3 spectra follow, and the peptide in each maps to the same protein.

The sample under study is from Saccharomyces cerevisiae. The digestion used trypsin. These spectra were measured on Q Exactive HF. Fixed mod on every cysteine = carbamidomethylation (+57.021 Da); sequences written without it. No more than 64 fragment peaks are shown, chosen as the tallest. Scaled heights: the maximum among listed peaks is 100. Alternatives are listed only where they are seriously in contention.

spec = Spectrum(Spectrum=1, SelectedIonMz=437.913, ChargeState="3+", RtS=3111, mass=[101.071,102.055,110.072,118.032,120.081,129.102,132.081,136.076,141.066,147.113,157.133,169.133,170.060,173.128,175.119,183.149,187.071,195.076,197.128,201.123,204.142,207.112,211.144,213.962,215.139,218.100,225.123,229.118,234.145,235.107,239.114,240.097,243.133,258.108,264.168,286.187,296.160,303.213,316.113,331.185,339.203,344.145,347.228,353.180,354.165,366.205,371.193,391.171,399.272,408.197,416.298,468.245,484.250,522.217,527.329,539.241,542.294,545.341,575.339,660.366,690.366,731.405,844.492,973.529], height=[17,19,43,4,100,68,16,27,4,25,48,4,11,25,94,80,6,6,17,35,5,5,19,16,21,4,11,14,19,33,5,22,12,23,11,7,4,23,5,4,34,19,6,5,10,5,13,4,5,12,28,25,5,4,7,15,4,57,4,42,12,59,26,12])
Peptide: PLQEIADELKR (prob. 0.99)
Identified fragments: 101.071 Imm-Q | 102.055 Imm-E | 175.119 y(1) | 183.149 a(2) | 187.071 internal AD | 211.144 b(2) | 215.139 internal EI-CO | 225.123 internal EI-H2O | 240.097 internal QE-H2O | 243.133 internal EI | 258.108 internal QE | 264.168 y(4)-H2O²⁺ | 286.187 y(2)-NH3 | 303.213 y(2) | 316.113 internal ADE | 339.203 b(3) | 353.180 internal LQE-H2O | 366.205 y(6)²⁺ | 371.193 internal LQE | 399.272 y(3)-NH3 | 416.298 y(3) | 468.245 b(4) | 527.329 y(4)-H2O | 542.294 y(9)-H2O²⁺ | 545.341 y(4) | 660.366 y(5) | 731.405 y(6) | 844.492 y(7) | 973.529 y(8)

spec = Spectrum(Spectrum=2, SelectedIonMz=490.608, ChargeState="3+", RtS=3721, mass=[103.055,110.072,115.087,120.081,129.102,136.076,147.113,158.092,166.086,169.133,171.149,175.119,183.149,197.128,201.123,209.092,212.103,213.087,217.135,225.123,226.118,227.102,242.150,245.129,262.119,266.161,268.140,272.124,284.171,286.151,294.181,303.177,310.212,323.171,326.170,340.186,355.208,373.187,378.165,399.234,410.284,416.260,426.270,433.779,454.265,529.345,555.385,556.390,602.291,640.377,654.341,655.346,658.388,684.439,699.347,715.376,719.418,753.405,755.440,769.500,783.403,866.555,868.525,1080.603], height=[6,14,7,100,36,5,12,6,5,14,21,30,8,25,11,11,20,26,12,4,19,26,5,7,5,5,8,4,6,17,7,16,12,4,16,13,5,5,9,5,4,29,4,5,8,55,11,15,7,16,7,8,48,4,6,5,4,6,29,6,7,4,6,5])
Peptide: FNKPDLPELIQR (prob. 0.99)
Identified fragments: 120.081 Imm-F | 158.092 y(1)-NH3 | 175.119 y(1) | 209.092 internal PE-H2O | 213.087 internal PD | 227.102 internal PE | 242.150 internal IQ | 262.119 b(2) | 286.151 y(2)-NH3 | 303.177 y(2) | 326.170 internal PDL | 340.186 internal LPE | 373.187 b(3)-NH3 | 399.234 y(3)-NH3 | 416.260 y(3) | 454.265 internal KPDL | 529.345 y(4) | 602.291 b(5) | 640.377 y(5)-H2O | 658.388 y(5) | 715.376 b(6) | 755.440 y(6) | 868.525 y(7) | 1080.603 y(9)

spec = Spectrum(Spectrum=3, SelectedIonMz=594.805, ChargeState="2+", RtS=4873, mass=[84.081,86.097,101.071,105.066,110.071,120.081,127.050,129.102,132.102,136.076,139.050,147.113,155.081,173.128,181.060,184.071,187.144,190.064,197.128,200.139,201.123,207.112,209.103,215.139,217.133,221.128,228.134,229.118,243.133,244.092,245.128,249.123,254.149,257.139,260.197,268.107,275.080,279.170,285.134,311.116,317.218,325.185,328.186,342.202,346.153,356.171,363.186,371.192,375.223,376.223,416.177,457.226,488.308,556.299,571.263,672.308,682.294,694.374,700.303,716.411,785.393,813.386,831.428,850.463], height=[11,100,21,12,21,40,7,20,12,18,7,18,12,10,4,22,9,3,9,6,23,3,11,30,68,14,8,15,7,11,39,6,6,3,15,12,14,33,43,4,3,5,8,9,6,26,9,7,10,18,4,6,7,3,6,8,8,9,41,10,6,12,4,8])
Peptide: FHATNELPFL (prob. 0.99)
Identified fragments: 86.097 Imm-L/I | 110.071 Imm-H | 120.081 Imm-F | 132.102 y(1) | 257.139 a(2) | 279.170 y(2) | 285.134 b(2) | 356.171 b(3) | 376.223 y(3) | 416.177 internal ATNE | 571.263 b(5) | 672.308 a(6) | 682.294 b(6)-H2O | 700.303 b(6) | 785.393 a(7) | 813.386 b(7)

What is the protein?
Mannose-6-phosphate isomerase (PMI40, P29952).

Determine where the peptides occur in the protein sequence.
FHATNELPFL (87-96), PLQEIADELKR (152-162), FNKPDLPELIQR (233-244).

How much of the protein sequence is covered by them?
The peptides cover 33 of the 429 residues, i.e. 8%.